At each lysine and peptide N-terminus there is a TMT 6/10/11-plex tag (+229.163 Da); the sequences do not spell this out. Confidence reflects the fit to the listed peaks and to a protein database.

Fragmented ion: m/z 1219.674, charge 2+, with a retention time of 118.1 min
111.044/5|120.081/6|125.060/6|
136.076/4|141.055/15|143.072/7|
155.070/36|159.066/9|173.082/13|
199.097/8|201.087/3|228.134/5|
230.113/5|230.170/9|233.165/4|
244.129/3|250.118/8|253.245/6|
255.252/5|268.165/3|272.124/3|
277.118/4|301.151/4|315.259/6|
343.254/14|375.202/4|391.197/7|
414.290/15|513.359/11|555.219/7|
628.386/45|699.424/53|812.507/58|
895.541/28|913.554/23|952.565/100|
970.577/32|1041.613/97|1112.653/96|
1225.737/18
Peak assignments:
343.254 b1 +I
414.290 b2 +A
513.359 b3 +V
628.386 b4 +D
699.424 b5 +A
812.507 b6 +I
913.554 b7 +T
970.577 b8 +G
1041.613 b9 +A
1112.653 b10 +A
1225.737 b11 +I
895.541 b7-H2O
952.565 b8-H2O
315.259 a1
201.087 int(AE)
228.134 int(IN)
230.113 int(TGA)
244.129 int(ATA)
272.124 int(AAE)
277.118 int(EF)
301.151 int(TGAA)
375.202 int(FIN)
391.197 int(INY)
120.081 F immonium
136.076 Y immonium
230.170 whole tag
First choice: IAVDAITGAAIATAAEFINYLT, probability 99%
Elemental formula: C109[13C]4H181N24[15N]O34 | Calculated monoisotopic mass: 2437.3307 Da | Matched intensity: 83% | Bonds covered: 11 of 21 | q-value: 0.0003

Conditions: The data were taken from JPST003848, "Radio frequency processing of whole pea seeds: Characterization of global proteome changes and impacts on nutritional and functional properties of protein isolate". The sample was sourced from Lathyrus oleraceus subsp. oleraceus. Conditions of this sample: material: seed protein isolate. Enzyme: trypsin. The mass spectrometer used for acquisition was Q Exactive.